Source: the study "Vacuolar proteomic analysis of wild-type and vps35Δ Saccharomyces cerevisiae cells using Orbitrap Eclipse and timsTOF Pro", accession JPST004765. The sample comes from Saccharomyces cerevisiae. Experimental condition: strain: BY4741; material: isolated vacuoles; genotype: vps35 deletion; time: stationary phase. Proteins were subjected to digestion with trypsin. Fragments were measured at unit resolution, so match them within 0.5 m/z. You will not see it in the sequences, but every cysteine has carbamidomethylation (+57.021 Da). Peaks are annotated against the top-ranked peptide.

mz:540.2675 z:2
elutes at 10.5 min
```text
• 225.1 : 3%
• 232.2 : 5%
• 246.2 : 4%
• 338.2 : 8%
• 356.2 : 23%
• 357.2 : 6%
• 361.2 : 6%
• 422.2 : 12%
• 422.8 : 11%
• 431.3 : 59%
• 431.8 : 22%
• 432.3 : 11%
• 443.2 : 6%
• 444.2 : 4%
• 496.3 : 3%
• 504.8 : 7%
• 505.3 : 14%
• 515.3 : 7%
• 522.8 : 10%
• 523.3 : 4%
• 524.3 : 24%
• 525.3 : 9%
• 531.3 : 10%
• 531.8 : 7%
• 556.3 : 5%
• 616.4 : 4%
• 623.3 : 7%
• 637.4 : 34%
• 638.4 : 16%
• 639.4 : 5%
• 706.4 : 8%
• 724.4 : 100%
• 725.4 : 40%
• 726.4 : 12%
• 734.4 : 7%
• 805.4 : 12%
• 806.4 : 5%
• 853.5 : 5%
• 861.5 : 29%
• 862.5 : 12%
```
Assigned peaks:
232.2: y2
338.2: b3-H2O
356.2: b3
357.2: b3 iso1
361.2: y3
422.2: y7-H2O 2+
431.3: y7 2+
443.2: b4
504.8: y8 2+
524.3: y4
525.3: y4 iso1
531.3: prec-H2O 2+
556.3: b5
637.4: y5
638.4: y5 iso1
706.4: y6-H2O
724.4: y6
725.4: y6 iso1
861.5: y7
862.5: y7 iso1
Top hit: AFHSLYEGR, 99%
Mods: none
Formula: C49H70N14O14
Bonds covered: 7 of 8
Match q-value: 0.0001
Source protein: Vacuolar cation-transporting ATPase YPK9 (YPK9, Q12697)
Location: 881-889
Species: Saccharomyces cerevisiae
Observed mass: 1078.520 Da
Residues whose order the peaks leave open: G8-R9